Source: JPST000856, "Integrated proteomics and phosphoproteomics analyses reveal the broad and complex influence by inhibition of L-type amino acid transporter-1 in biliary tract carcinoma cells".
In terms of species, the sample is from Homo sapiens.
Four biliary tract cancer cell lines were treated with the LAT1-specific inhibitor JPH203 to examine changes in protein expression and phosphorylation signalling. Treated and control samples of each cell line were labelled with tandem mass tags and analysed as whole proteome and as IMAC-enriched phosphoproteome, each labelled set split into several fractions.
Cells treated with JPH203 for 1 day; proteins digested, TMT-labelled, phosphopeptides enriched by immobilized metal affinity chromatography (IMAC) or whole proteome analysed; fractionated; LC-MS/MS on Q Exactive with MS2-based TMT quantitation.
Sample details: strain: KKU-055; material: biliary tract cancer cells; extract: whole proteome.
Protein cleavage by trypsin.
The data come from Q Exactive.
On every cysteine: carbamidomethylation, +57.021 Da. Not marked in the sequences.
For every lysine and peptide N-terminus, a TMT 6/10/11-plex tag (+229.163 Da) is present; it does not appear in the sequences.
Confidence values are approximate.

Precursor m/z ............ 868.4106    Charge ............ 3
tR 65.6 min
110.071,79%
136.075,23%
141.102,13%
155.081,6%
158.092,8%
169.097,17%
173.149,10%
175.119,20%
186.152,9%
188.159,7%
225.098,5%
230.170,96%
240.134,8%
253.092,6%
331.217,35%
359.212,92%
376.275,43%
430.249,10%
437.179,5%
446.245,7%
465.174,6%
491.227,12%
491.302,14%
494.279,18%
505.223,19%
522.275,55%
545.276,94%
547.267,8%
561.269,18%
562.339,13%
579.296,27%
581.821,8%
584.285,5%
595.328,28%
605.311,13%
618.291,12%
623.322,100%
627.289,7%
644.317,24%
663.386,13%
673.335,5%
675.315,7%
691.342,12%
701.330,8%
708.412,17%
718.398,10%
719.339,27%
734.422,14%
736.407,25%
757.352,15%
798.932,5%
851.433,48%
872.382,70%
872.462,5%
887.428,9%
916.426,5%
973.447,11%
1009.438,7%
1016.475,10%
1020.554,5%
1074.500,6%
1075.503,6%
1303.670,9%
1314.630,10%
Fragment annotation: 376.275 y1 | 491.302 y2 | 562.339 y3 | 663.386 y4 | 734.422 y5 | 1020.554 y8 | 1303.670 y11 | 359.212 b1 | 430.249 b2 | 545.276 b3 | 757.352 b5 | 872.382 b6 | 1009.438 b7 | 505.223 b7^2 | 331.217 a1 | 155.081 PG internal | 225.098 DH-28 internal | 253.092 DH internal | 465.174 PDDH internal | 110.071 imm. H | 136.075 imm. Y | 230.170 cleaved tag
Peptide matches:
* EADPDDHYQPGEGTQATADK: very high
Elemental formula: C104[13C]8H169N27[15N]2O42
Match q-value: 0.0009
Protein: Inositol 1,4,5-trisphosphate-gated calcium channel ITPR1 (ITPR1, Q14643)
Order taken from the database: P4-D5, Y8-Q9, P10-E12, G13-Q15